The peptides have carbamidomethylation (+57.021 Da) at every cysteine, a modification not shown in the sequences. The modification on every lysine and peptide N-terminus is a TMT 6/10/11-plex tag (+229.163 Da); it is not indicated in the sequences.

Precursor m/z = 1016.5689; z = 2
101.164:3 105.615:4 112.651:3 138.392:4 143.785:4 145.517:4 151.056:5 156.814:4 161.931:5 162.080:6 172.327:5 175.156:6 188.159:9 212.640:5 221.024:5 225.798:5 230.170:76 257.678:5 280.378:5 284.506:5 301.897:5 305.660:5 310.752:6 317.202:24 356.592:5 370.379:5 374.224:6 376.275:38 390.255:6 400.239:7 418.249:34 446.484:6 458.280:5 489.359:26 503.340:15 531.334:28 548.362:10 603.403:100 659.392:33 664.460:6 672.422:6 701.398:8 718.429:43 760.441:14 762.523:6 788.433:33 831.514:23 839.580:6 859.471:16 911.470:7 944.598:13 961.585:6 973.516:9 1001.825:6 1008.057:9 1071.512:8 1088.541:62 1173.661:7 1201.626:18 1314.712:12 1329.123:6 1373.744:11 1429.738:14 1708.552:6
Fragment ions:
- 376.28: y1
- 489.36: y2
- 603.40: y3
- 718.43: y4
- 831.51: y5
- 944.60: y6
- 1173.66: y8
- 1373.74: y10
- 317.20: b1
- 418.25: b2
- 531.33: b3
- 659.39: b4
- 788.43: b5
- 859.47: b6
- 973.52: b7
- 1088.54: b8
- 1201.63: b9
- 1314.71: b10
- 1429.74: b11
- 701.40: y4-NH3
- 400.24: b2-H2O
- 1071.51: b8-NH3
- 390.26: a2
- 503.34: a3
- 760.44: a5
- 1008.06: p-NH3^2+
- 230.17: whole tag
ID: STLQEANDILN[Deamidated]NLK [99%]
Elemental formula: C82[13C]8H152N20[15N]2O30; Theoretical neutral mass: 2031.1254 Da; Mass error: -1.0 ppm; Share of listed intensity explained: 78%; Cleavages seen: 13 of 13; Protein match: Laminin subunit gamma-1 (Lamc1, P02468); Protein positions: 1356-1369; Precursor neutral mass: 2031.123 Da

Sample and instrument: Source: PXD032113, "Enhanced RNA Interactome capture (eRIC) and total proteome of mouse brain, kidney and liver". The biological material was derived from Mus musculus. Recorded for this sample: strain: C57BL/6J; genotype: wild type. The peptides come from proteins digested with trypsin. Instrument = Orbitrap Fusion Lumos.